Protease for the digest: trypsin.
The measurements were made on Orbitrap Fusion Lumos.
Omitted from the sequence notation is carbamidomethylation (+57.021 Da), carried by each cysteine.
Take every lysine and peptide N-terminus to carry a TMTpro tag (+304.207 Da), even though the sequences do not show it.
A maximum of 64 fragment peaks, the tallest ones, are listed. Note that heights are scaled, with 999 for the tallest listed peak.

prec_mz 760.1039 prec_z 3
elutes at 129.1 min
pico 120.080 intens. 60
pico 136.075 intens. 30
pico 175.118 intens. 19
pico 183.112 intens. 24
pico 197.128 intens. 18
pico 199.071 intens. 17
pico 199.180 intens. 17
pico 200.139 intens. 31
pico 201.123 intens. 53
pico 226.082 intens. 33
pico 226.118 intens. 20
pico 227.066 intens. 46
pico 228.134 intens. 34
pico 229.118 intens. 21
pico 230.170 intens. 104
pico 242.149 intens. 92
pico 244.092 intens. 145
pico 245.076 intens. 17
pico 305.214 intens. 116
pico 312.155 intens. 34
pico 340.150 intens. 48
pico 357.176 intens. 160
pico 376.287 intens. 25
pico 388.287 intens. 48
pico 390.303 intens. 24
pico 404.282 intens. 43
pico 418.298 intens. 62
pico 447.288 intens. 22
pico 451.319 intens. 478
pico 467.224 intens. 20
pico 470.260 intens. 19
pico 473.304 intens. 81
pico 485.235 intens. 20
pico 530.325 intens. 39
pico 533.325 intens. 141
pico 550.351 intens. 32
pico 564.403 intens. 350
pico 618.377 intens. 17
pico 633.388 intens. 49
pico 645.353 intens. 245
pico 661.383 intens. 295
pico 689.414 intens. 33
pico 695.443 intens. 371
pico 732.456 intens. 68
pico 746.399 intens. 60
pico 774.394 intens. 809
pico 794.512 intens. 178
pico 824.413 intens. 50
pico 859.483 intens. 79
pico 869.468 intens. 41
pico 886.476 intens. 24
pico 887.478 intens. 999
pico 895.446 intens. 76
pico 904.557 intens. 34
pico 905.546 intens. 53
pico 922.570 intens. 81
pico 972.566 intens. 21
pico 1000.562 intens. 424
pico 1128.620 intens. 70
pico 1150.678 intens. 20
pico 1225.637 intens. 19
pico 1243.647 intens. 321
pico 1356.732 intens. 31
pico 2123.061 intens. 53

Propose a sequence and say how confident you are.
PAGDELLQDIQVMLK [99%]

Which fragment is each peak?
200.139 -> internal-QV-CO, 201.123 -> internal-DI-CO, 227.066 -> internal-DE-H2O, 228.134 -> internal-QV, 229.118 -> internal-DI, 242.149 -> internal-LQ, 244.092 -> internal-QD, 245.076 -> internal-DE, 305.214 -> whole tag, 357.176 -> internal-LQD, 451.319 -> y1, 470.260 -> internal-LLQD, 473.304 -> b2, 485.235 -> internal-QDIQ, 530.325 -> b3, 564.403 -> y2, 645.353 -> b4, 695.443 -> y3, 746.399 -> a5, 774.394 -> b5, 794.512 -> y4, 859.483 -> a6, 869.468 -> b6-H2O, 887.478 -> b6, 905.546 -> y5-NH3, 922.570 -> y5, 972.566 -> a7, 1000.562 -> b7, 1128.620 -> b8, 1150.678 -> y7, 1225.637 -> b9-H2O, 1243.647 -> b9, 1356.732 -> b10

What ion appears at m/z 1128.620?
m/z 1128.620 is labelled b8, which refers to the first 8 residues (PAGDELLQ), charge 1+.